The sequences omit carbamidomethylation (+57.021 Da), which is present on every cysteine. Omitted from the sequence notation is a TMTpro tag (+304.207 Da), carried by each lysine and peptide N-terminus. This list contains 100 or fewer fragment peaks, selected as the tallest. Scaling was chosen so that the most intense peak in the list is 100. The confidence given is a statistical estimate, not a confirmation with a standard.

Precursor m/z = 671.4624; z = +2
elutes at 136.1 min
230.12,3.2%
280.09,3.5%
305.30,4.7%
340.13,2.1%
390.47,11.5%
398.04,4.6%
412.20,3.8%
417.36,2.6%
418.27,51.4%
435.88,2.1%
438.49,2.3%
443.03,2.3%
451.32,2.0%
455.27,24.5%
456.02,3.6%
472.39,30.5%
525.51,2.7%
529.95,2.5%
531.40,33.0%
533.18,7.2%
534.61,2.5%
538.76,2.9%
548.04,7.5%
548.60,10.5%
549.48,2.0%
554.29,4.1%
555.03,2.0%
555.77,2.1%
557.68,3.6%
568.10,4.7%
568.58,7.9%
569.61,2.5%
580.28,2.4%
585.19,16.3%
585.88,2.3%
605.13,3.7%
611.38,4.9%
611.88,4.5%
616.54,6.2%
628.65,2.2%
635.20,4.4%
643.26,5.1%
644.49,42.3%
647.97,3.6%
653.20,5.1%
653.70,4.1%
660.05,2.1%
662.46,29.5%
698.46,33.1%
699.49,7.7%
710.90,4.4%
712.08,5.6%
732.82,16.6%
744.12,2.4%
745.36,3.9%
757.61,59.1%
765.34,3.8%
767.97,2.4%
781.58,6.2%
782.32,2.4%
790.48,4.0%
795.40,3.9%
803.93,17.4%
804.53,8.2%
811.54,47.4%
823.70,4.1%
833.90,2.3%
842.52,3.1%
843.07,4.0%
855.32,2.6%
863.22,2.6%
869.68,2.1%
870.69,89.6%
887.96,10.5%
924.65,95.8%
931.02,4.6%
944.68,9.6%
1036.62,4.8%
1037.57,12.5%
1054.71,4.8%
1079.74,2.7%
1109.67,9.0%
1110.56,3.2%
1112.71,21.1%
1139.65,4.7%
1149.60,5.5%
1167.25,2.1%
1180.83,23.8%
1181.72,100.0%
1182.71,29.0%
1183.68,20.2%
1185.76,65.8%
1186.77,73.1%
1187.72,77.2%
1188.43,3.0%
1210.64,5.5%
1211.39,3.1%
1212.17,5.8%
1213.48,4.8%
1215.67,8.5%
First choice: LLLLLPSLR - very high
Elemental formula: C58[13C]7H117N13[15N]2O14; Share of listed intensity explained: 42%; Protein: Photoreceptor-specific nuclear receptor (Nr2e3, Q9QXZ7); Organism: Mus musculus
Fragment annotation: [(390.47, "a1+"), (418.27, "b1+"), (455.27, "y4-NH3+"), (472.39, "y4+"), (531.40, "b2+"), (616.54, "a3+"), (644.49, "b3+"), (662.46, "p-H2O++"), (698.46, "y6+"), (699.49, "y6+ iso1"), (757.61, "b4+"), (811.54, "y7+"), (870.69, "b5+"), (924.65, "y8+"), (1054.71, "b7+")]

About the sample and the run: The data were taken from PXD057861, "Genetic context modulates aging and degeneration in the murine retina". This sample is of Mus musculus origin. Conditions of this sample: material: retina; mixed conditions: nine mouse strains at 4, 12 and 18 months, both sexes, plus pooled carrier channel. Enzymatic digestion was performed using trypsin. The instrument was Orbitrap Eclipse, and the fragmentation method was CID. Fragment masses are of low resolution, good to about 0.5 m/z.